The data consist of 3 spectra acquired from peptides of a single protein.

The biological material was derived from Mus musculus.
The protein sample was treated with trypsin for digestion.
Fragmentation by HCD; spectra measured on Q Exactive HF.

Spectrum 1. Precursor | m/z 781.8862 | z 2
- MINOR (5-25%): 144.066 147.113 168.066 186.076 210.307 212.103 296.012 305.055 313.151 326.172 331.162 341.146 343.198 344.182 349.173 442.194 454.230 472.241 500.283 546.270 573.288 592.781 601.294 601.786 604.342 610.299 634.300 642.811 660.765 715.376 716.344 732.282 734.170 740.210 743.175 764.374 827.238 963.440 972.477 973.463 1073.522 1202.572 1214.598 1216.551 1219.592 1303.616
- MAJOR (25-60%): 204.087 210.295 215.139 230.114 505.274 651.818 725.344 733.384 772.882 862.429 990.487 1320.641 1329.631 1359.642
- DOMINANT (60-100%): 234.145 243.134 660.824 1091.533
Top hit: IETQTQEEVRDSK, 0.99
Peak labels: 147.113 (y1+); 234.145 (y2+); 349.173 (y3+); 505.274 (y4+); 604.342 (y5+); 733.384 (y6+); 862.429 (y7+); 990.487 (y8+); 1091.533 (y9+); 546.270 (y9++); 1219.592 (y10+); 610.299 (y10++); 1320.641 (y11+); 660.824 (y11++); 725.344 (y12++); 243.134 (b2+); 344.182 (b3+); 472.241 (b4+); 573.288 (b5+); 1214.598 (b10+); 1329.631 (b11+); 331.162 (y3-H2O+); 715.376 (y6-H2O+); 972.477 (y8-H2O+); 973.463 (y8-NH3+); 1073.522 (y9-H2O+); 1202.572 (y10-NH3+); 601.294 (y10-H2O++); 601.786 (y10-NH3++); 1303.616 (y11-NH3+); 651.818 (y11-H2O++); 326.172 (b3-H2O+); 454.230 (b4-H2O+); 215.139 (a2+); 772.882 (precursor-H2O++); 212.103 (int. TQ-H2O); 230.114 (int. TQ)

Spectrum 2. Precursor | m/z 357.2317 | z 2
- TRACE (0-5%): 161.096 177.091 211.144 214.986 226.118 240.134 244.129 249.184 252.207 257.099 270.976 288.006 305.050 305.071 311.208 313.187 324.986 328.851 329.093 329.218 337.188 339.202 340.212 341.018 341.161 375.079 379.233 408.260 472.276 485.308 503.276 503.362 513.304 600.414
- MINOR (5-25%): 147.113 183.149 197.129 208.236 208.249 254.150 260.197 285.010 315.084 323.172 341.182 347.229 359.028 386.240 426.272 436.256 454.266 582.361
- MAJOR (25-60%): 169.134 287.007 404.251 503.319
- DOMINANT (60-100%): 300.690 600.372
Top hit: IPVGSLK, 0.99
Peak labels: 147.113 (y1+); 260.197 (y2+); 347.229 (y3+); 404.251 (y4+); 503.319 (y5+); 600.372 (y6+); 300.690 (y6++); 211.144 (b2+); 454.266 (b5+); 329.218 (y3-H2O+); 386.240 (y4-H2O+); 485.308 (y5-H2O+); 582.361 (y6-H2O+); 436.256 (b5-H2O+); 183.149 (a2+); 426.272 (a5+); 169.134 (int. PV-CO); 197.129 (int. PV); 226.118 (int. VGS-H2O); 244.129 (int. VGS); 254.150 (int. PVG); 341.182 (int. PVGS)

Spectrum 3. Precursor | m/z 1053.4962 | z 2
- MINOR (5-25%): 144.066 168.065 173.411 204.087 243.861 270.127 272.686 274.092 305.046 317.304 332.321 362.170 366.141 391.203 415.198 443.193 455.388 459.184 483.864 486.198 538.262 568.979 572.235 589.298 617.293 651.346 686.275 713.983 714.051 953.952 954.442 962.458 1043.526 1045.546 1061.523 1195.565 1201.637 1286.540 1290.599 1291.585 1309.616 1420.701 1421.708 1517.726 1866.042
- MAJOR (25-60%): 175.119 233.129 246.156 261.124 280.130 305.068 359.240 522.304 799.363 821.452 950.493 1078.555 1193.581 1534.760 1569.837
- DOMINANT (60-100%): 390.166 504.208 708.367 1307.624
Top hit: (pyro)-QAPYENLNDQELGEYLAR, 0.99
Peak labels: 175.119 (y1+); 246.156 (y2+); 359.240 (y3+); 522.304 (y4+); 651.346 (y5+); 708.367 (y6+); 821.452 (y7+); 950.493 (y8+); 1078.555 (y9+); 1193.581 (y10+); 1307.624 (y11+); 1420.701 (y12+); 1534.760 (y13+); 962.458 (y16++); 280.130 (b3+); 443.193 (b4+); 572.235 (b5+); 686.275 (b6+); 799.363 (b7+); 1061.523 (y9-NH3+); 1290.599 (y11-NH3+); 1517.726 (y13-NH3+); 953.952 (y16-NH3++); 415.198 (a4+); 233.129 (int. PY-CO); 261.124 (int. PY); 390.166 (int. PYE); 504.208 (int. PYEN); 617.293 (int. PYENL); 1421.708 (y12+ 13C)

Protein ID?
Secretogranin-2 (Scg2, Q03517).

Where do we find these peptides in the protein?
IETQTQEEVRDSK (259-271), QAPYENLNDQELGEYLAR (493-510), IPVGSLK (569-575).

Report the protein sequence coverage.
Of the 617 residues in the protein, the peptides cover 38, or 6%.